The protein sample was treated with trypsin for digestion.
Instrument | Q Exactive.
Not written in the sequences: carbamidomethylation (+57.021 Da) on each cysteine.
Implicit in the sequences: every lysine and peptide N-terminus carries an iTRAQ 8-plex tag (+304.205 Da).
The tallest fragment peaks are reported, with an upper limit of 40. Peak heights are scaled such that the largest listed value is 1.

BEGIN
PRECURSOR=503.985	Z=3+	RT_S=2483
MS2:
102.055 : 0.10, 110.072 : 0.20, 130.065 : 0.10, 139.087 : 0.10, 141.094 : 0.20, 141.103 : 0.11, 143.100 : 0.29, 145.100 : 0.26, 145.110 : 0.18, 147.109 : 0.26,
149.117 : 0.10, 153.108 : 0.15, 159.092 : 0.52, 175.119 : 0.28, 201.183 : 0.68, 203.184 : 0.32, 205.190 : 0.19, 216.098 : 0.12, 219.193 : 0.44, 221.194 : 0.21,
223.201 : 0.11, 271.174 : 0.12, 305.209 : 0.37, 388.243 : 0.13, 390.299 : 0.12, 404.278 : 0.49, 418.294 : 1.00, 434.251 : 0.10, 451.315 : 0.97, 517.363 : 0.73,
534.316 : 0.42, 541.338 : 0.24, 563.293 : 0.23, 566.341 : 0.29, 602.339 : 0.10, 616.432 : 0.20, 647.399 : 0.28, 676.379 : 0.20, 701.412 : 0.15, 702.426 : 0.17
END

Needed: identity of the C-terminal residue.
K, lysine.

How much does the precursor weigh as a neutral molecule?
Taking the proton mass 1.00728 off the m/z and then multiplying by 3 gives 1508.933 Da.

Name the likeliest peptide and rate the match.
LVVTNLDK
Confidence: 0.98
Other candidates: nothing close

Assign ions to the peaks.
whole tag at 305.209, a1 at 390.299, b1 at 418.294, y1 at 451.315, b2 at 517.363, y2 at 566.341, b3 at 616.432